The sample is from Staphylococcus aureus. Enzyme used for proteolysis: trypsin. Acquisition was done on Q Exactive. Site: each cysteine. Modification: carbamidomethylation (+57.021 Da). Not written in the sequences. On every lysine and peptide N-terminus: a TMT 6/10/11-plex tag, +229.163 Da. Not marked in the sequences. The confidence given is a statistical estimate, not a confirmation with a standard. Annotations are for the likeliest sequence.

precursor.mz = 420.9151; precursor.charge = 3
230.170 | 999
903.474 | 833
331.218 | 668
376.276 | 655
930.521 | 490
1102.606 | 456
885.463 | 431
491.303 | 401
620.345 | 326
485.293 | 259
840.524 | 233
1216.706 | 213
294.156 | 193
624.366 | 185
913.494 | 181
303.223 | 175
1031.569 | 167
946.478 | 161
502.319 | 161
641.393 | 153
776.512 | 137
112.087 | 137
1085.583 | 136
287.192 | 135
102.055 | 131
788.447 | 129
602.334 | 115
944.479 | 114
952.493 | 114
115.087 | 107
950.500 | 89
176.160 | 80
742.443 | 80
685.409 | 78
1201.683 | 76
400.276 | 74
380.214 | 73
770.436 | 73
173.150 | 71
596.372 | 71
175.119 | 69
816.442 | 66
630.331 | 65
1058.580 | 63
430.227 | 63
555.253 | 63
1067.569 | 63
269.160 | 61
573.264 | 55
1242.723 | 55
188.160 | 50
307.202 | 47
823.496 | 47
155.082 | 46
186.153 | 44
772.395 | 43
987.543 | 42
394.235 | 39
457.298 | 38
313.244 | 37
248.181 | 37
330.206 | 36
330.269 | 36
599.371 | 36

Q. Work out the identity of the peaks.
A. 376.28 = y1, 491.30 = y2, 620.35 = y3, 930.52 = y6, 331.22 = b1, 485.29 = b3, 641.39 = b4, 770.44 = b5, 885.46 = b6, 602.33 = y3-H2O, 380.21 = y4-NH3^2, 816.44 = y5-NH3, 913.49 = y6-NH3, 624.37 = b4-NH3, 303.22 = a1, 400.28 = a2, 457.30 = a3, 742.44 = a5, 155.08 = internal PG, 555.25 = internal PGRED, 102.06 = Imm-E, 112.09 = Imm-R-NH3, 230.17 = whole tag

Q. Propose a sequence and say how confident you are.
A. TPGREDK
ID confidence: near certain, 99%

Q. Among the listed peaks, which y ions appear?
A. y1, y2, y3 and y6.